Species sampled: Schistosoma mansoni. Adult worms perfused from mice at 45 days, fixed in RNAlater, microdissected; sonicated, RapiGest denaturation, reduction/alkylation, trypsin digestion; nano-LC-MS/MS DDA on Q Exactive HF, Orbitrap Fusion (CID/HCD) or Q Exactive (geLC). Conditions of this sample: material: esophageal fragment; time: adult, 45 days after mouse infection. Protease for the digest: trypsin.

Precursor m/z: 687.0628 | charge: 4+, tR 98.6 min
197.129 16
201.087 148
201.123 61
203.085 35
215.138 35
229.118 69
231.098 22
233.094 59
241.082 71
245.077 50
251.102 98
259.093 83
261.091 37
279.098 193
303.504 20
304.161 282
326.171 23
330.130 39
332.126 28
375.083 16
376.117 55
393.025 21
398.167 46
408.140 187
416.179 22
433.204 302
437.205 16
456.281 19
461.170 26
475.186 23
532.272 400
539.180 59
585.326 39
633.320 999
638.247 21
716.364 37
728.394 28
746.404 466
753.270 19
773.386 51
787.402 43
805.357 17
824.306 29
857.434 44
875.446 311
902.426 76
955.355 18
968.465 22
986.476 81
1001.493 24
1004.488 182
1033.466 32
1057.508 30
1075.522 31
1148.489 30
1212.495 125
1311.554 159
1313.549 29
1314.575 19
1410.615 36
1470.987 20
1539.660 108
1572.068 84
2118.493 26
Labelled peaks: internal LT-H2O at 197.129, internal AE at 201.087, internal TV at 201.123, internal AM at 203.085, internal LT at 215.138, internal EV at 229.118, internal EE-CO at 231.098, internal EM-CO at 233.094, internal EE-H2O at 241.082, internal DE at 245.077, a2 at 251.102, internal EE at 259.093, internal EM at 261.091, b2 at 279.098, y2 at 304.161, internal AEE at 330.130, internal EMA at 332.126, internal DEM at 376.117, b3 at 408.140, y3-NH3 at 416.179, y3 at 433.204, internal KEVV at 456.281, internal EMAE at 461.170, internal DEMV at 475.186, y4 at 532.272, b4 at 539.180, y5 at 633.320, b5 at 638.247, y6-H2O at 728.394, y6 at 746.404, b6 at 753.270, b7 at 824.306, y7-H2O at 857.434, y7 at 875.446, b8 at 955.355, y8-H2O at 986.476, y8 at 1004.488, y9-H2O at 1057.508, y9 at 1075.522, b10 at 1212.495, b11 at 1311.554, b12 at 1410.615, b13 at 1539.660
Top candidate: YDEMVDAMKEVVEMAEELTVEER
Conf.: 99%
Other contenders: none in contention
Modifications: none | Calculated mass: 2744.2231 Da | Matched intensity: 88% | Bond coverage: 19 of 22 | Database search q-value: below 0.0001 | Protein's organism: Schistosoma mansoni | Order not fixed by the main ion series: Y1-D2, K9-E10, E22-R23